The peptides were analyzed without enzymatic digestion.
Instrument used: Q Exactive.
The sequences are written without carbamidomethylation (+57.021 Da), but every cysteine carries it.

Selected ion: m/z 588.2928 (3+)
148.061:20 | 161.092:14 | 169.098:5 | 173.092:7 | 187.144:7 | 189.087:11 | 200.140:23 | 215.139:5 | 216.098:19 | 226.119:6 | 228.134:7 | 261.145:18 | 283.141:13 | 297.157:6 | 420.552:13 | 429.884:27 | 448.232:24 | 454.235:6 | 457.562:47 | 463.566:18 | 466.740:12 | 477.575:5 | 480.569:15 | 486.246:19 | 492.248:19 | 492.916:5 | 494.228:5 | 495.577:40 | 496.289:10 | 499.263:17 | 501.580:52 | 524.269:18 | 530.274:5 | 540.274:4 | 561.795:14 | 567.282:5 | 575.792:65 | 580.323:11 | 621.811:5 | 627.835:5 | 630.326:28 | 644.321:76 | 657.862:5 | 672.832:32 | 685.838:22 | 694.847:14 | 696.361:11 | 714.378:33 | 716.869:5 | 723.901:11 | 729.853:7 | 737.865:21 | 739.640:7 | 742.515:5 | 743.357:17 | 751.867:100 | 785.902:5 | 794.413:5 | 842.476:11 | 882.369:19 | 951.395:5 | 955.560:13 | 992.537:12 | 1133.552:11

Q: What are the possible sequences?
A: NLRDNYRFAHTNIE (95%)

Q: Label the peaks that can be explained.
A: y1 (148.061), y2 (261.145), b2 (228.134), b4 (499.263), b7++ (466.740), b8++ (540.274), b9++ (575.792), b10++ (644.321), b11++ (694.847), b12++ (751.867), b9-NH3 (1133.552), b9-NH3++ (567.282), b11-H2O++ (685.838), b12-NH3++ (743.357), a2 (200.140)